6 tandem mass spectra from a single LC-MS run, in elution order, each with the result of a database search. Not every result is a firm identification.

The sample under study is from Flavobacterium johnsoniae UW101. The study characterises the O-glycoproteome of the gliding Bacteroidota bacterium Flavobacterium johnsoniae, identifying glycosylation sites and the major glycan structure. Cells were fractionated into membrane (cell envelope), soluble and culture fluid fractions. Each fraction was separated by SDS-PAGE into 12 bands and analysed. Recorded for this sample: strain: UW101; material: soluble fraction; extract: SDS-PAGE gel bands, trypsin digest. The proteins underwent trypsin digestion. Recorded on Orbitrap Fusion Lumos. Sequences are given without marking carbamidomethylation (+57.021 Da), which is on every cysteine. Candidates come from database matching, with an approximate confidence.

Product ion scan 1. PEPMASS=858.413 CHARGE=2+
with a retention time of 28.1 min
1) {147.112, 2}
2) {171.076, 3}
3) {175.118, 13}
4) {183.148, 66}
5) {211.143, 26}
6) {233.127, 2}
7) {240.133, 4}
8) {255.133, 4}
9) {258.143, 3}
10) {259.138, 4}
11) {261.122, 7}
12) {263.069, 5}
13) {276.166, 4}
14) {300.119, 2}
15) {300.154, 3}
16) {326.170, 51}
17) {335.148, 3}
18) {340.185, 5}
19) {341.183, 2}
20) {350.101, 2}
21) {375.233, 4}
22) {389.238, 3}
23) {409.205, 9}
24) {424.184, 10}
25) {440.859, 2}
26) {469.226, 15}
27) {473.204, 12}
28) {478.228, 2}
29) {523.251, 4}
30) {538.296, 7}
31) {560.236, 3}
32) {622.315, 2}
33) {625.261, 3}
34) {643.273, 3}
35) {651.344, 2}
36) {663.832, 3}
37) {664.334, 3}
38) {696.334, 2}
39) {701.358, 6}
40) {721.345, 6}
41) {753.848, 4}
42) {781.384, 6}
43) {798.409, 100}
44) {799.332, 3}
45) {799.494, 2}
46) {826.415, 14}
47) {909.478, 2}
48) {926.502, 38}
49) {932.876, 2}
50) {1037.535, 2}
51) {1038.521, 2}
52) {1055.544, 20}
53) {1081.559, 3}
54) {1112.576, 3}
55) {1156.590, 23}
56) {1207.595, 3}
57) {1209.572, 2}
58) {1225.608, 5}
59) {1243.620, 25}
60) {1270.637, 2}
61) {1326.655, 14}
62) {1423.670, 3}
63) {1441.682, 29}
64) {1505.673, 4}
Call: [+26.0157]-ALDM[+15.9949]STEKPYYVTR
ID confidence: probable
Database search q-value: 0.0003 | Precursor neutral mass: 1714.811 Da
Marked peaks: 175.12: y1, 183.15: a2, 211.14: b2, 233.13: internal PY-CO, 240.13: internal EK-H2O, 258.14: internal EK, 259.14: y2-NH3, 261.12: internal PY, 263.07: internal DM[+15.9949], 276.17: y2, 326.17: b3, 350.10: internal DM[+15.9949]S, 375.23: y3, 409.21: b4-CH4SO, 424.18: internal PYY, 473.20: b4, 523.25: internal PYYV, 538.30: y4, 560.24: b5, 622.32: y10^2, 643.27: b6-H2O, 701.36: y5, 781.38: y6-NH3, 798.41: y6, 826.42: precursor-CH4SO^2, 909.48: y7-NH3, 926.50: y7, 1037.54: y8-H2O, 1038.52: y8-NH3, 1055.54: y8, 1156.59: y9, 1225.61: y10-H2O, 1243.62: y10, 1326.66: y11-CH4SO, 1441.68: y12-CH4SO, 1505.67: y12

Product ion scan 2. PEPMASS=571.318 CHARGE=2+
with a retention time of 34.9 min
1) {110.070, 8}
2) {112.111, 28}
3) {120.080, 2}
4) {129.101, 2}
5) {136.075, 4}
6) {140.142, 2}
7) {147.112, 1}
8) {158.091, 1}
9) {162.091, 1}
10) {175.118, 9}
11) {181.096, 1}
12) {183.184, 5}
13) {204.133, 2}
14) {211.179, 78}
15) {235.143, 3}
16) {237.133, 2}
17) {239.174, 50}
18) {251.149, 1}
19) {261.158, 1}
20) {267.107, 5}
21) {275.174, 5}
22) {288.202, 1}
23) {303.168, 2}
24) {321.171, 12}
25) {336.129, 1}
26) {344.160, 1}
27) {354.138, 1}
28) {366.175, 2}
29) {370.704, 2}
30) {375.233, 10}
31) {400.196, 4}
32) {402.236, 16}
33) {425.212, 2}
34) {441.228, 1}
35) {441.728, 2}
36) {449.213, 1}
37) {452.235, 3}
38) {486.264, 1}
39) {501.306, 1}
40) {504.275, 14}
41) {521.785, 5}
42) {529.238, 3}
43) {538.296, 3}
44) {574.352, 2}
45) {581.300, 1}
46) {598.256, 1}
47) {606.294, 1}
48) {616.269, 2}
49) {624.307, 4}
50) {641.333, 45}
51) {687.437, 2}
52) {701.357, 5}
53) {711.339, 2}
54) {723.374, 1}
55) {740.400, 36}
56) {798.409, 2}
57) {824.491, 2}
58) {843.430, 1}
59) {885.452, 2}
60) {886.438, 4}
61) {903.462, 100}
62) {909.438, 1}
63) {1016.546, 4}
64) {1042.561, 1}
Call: [+26.0157]-VLYVHESIR
ID confidence: uncertain
Precursor neutral mass: 1140.621 Da
Marked peaks: 110.07: imm H, 136.08: imm Y, 158.09: y1-NH3, 175.12: y1, 211.18: a2, 237.13: internal VH, 239.17: b2, 267.11: internal HE, 288.20: y2, 321.17: y5^2, 336.13: internal HES-H2O, 354.14: internal HES, 366.18: internal VHE, 370.70: y6^2, 375.23: y3, 400.20: internal YVH, 402.24: b3, 452.24: y7^2, 486.26: y4-H2O, 501.31: b4, 504.28: y4, 529.24: internal YVHE, 624.31: y5-NH3, 641.33: y5, 723.37: y6-NH3, 740.40: y6, 885.45: y7-H2O, 886.44: y7-NH3, 903.46: y7, 1016.55: y8

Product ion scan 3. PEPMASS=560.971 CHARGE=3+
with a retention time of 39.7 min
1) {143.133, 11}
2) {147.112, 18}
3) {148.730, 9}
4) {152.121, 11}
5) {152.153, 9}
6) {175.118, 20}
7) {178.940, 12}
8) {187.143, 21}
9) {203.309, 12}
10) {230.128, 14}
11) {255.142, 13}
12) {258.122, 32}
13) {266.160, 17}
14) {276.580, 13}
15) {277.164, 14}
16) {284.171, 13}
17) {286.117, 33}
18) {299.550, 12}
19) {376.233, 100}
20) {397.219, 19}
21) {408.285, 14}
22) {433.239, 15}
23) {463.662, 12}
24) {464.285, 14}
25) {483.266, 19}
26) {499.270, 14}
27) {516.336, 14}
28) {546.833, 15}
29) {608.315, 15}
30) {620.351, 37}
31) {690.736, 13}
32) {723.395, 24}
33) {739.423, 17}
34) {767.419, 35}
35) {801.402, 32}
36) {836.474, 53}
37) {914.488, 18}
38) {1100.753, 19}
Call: [+26.0157]-HLVPFFIETSSLHK
ID confidence: probable
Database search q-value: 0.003 | Precursor neutral mass: 1679.891 Da
Marked peaks: 147.11: y1, 266.16: y2-H2O, 277.16: b2, 284.17: y2, 376.23: b3, 620.35: b5, 739.42: a6, 767.42: b6, 801.40: y7, 914.49: y8

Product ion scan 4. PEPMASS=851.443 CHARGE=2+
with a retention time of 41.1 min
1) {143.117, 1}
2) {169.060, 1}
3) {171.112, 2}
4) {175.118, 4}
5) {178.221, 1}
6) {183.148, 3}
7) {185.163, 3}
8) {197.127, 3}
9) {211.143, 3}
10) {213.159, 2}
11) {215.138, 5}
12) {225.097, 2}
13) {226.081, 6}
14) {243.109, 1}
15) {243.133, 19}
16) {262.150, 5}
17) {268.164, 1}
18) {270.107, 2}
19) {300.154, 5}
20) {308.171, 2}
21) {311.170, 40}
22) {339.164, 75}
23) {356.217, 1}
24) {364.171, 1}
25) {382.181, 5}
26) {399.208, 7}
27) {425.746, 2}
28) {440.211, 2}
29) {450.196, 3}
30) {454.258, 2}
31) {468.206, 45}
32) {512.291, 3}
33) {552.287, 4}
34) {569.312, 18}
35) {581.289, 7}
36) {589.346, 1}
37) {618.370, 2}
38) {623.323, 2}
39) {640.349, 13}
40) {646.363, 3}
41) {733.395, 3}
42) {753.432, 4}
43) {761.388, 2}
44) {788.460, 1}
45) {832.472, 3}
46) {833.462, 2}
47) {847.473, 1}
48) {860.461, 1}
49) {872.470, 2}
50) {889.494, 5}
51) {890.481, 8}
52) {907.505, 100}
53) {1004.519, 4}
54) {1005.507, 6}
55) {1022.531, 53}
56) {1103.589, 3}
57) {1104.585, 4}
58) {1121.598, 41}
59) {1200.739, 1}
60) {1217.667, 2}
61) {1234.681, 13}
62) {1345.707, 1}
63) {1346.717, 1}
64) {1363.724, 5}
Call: AN[-17.0265]GLEIVDGPLAGLHSR
ID confidence: favoured
Precursor neutral mass: 1700.871 Da
Marked peaks: 143.12: internal GL-CO, 169.06: b2, 171.11: internal GL, 175.12: y1, 183.15: internal PL-CO, 185.16: internal IV-CO, 211.14: internal PL, 213.16: internal IV, 215.14: internal LE-CO, 225.10: internal HS, 226.08: b3, 243.13: internal LE, 262.15: y2, 268.16: internal GPL, 270.11: internal DGP, 300.15: internal GLE, 308.17: internal GLH, 311.17: a4, 339.16: b4, 356.22: internal LEI, 382.18: y3-NH3, 399.21: y3, 425.75: y8^2, 440.21: a5, 450.20: b5-H2O, 454.26: y9^2, 468.21: b5, 512.29: y4, 552.29: y5-NH3, 569.31: y5, 581.29: b6, 589.35: internal PLAGLH, 623.32: y6-NH3, 640.35: y6, 753.43: y7, 832.47: y8-H2O, 833.46: y8-NH3, 889.49: y9-H2O, 890.48: y9-NH3, 907.51: y9, 1004.52: y10-H2O, 1005.51: y10-NH3, 1022.53: y10, 1103.59: y11-H2O, 1104.59: y11-H2O 13C, 1121.60: y11, 1234.68: y12, 1345.71: y13-H2O, 1346.72: y13-H2O 13C, 1363.72: y13

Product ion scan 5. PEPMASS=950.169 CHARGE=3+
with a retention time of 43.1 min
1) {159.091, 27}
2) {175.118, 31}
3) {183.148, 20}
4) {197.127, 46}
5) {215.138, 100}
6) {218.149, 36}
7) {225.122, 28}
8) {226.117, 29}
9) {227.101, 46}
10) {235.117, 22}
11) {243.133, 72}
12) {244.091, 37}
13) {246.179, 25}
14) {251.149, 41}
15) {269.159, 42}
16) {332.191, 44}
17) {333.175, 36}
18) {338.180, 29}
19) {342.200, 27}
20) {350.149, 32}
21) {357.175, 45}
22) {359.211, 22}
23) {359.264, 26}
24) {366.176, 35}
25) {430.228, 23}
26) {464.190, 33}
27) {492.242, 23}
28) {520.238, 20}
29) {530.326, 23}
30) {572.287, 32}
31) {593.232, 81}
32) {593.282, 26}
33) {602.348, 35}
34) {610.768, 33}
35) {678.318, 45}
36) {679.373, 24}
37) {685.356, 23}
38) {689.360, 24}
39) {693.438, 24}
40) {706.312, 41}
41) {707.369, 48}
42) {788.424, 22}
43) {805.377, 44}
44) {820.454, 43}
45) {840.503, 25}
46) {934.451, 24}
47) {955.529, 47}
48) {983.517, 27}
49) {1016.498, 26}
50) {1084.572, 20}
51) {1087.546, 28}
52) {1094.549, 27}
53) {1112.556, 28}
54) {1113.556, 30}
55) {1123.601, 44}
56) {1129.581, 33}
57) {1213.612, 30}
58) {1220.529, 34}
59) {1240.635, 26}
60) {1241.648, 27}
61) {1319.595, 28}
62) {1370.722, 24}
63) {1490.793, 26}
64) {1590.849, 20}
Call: ELVLDHLYEKFPQITSLQ[+0.9840]YVVNAK
ID confidence: favoured
Other candidates: ELVLDHLYEKFPQITSLQYVVN[+0.9840]AK [outside chance]
Precursor neutral mass: 2847.485 Da
Marked peaks (first sequence): 215.14: a2, 218.15: y2, 225.12: b2-H2O, 243.13: b2, 332.19: y3, 342.20: b3, 366.18: internal LDH, 430.23: internal QITS, 530.33: y5, 679.37: a6, 685.36: b11-H2O^2, 689.36: b6-H2O, 707.37: b6, 820.45: b7, 983.52: b8, 1094.55: b9-H2O, 1112.56: b9, 1113.56: b9 13C, 1123.60: y10, 1240.64: b10, 1241.65: b10 13C, 1590.85: y14-H2O

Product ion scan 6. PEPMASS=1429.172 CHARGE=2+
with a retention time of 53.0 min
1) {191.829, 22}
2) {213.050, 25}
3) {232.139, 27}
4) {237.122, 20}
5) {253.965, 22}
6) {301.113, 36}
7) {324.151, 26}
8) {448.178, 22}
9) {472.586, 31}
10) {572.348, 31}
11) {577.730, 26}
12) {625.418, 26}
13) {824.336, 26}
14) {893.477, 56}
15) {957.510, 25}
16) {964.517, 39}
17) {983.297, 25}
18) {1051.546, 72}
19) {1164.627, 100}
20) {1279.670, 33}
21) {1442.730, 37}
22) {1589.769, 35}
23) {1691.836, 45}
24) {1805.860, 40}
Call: YSIN[+0.9840]GGAFAAVDTFYDLSAGTYNIIGR
ID confidence: probable
Formula: C130H189N31O42 | Precursor neutral mass: 2856.329 Da
Marked peaks: 232.14: y2, 301.11: internal N[+0.9840]GGA, 572.35: y5, 893.48: y8, 964.52: y9, 1051.55: y10, 1164.63: y11, 1442.73: y13, 1805.86: y16